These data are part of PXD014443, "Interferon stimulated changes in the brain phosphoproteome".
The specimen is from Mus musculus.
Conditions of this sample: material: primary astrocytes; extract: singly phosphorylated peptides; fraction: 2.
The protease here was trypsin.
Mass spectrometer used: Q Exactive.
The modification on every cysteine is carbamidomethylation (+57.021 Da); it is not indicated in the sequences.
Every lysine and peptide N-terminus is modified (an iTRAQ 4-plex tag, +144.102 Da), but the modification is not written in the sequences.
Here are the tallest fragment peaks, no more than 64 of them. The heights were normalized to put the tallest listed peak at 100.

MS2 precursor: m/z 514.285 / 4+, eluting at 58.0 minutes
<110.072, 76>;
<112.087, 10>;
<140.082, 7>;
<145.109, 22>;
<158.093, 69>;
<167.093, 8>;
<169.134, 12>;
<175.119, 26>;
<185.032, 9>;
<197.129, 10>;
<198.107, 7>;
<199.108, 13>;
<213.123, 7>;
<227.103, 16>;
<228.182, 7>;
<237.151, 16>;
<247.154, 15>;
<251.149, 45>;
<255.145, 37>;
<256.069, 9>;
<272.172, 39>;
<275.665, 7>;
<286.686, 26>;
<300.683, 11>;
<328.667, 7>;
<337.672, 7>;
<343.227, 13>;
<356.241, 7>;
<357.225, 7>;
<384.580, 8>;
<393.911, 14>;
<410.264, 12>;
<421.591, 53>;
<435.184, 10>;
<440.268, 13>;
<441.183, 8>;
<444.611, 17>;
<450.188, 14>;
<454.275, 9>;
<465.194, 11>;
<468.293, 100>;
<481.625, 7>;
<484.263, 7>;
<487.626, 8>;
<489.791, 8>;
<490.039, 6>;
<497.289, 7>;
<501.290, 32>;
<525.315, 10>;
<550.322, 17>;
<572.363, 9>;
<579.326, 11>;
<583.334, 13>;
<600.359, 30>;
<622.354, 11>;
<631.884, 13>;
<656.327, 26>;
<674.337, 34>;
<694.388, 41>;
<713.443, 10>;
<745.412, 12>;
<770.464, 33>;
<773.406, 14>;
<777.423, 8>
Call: RAEVLGHKT(+79.97)PEPVPR
Match confidence: 99%
Alternatives: nothing close
Modifications: phosphorylation on T9
Bond coverage: 9 of 14
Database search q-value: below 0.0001
Source protein: Septin-9 (Septin9, Q80UG5)
Measured neutral mass: 2053.111 Da
Order not shown by the fragments: R1-E3, H7-K8, P10-E11, P12-V13
Fragment assignments: 110.07 -> imm. H; 112.09 -> imm. R-NH3; 145.11 -> tag ion; 158.09 -> y1-NH3; 169.13 -> int(PV-CO); 175.12 -> y1; 197.13 -> int(PV); 199.11 -> int(PE-CO); 227.10 -> int(PE); 251.15 -> b3²⁺; 255.15 -> y2-NH3; 272.17 -> y2; 300.68 -> b4²⁺; 357.23 -> b5²⁺; 393.91 -> b8³⁺; 410.26 -> int(HK); 468.29 -> y4; 484.26 -> b3-NH3; 489.79 -> precursor-H3PO4⁴⁺; 490.04 -> precursor-H3PO4⁴⁺ iso1; 501.29 -> b3; 525.32 -> y8-H3PO4²⁺; 572.36 -> a4; 579.33 -> y5-H2O; 583.33 -> b4-NH3; 600.36 -> b4; 622.35 -> y10-H3PO4²⁺; 631.88 -> b9-H3PO4²⁺; 694.39 -> y6; 713.44 -> b5; 770.46 -> b6; 777.42 -> y12²⁺